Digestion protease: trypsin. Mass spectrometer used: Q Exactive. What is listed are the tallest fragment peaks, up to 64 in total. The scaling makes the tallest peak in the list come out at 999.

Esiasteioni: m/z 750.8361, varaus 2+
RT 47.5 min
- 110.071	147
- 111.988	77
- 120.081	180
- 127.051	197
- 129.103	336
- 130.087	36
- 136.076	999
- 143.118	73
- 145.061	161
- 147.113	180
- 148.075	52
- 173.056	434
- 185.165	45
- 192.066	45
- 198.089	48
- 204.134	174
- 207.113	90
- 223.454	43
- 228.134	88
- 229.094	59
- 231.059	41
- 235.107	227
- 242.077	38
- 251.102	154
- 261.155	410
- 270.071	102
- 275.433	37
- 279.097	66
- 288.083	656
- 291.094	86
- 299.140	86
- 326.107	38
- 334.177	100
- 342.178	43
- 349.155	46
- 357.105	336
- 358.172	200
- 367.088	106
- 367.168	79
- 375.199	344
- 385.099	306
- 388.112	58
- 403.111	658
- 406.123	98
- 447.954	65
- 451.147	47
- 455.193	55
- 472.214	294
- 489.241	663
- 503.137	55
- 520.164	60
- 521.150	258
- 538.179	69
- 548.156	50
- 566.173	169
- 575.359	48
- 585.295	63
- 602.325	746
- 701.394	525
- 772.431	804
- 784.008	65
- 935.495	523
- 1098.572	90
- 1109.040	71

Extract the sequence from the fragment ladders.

From precursor m/z 750.8361 and charge 2+, the neutral mass comes to 1499.658 Da.

Take water plus a proton (19.018) as the start and read the y series from the C-terminus:
y1 147.113: +128.095 = K
y2 204.134: +57.021 = G
y3 261.155: +57.021 = G
y4 375.199: +114.044 = N
y5 489.241: +114.042 = N
y6 602.325: +113.084 = L/I
y7 701.394: +99.069 = V
y8 772.431: +71.037 = A
y9 935.495: +163.064 = Y
Final y -> MH+: 565.17 = an unassigned stretch

Reading the b ions from the N-terminus, with a proton (1.007) as the start:
b2 173.056: +172.049 = possibly D + G (order not shown)
b3 288.083: +115.027 = D
b4 403.111: +115.028 = D
b5 566.173: +163.062 = Y

These steps get as far as <172.049>DDYYAVLNNGGK, leaving the gaps open. Leu and Ile weigh the same, so both are written L.

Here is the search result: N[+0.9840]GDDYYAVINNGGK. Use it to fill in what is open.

172.049 = N[+0.9840]G (calculated 172.048)
Whole peptide: calculated 1499.653 Da, measured 1499.658.

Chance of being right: 0.98
Fragment annotation: 147.113 = y1, 204.134 = y2, 261.155 = y3, 375.199 = y4, 489.241 = y5, 602.325 = y6, 701.394 = y7, 772.431 = y8, 935.495 = y9, 173.056 = b2, 288.083 = b3, 403.111 = b4, 566.173 = b5, 129.103 = y1-18, 130.087 = y1-17, 358.172 = y4-17, 472.214 = y5-17, 585.295 = y6-17, 270.071 = b3-18, 385.099 = b4-18, 145.061 = a2, 538.179 = a5, 207.113 = int(YA-28), 228.134 = int(IN), 229.094 = int(NN), 231.059 = int(DD), 235.107 = int(YA), 251.102 = int(DY-28), 279.097 = int(DY), 334.177 = int(YAV), 342.178 = int(INN), 451.147 = int(GDDY), 136.076 = immonium Y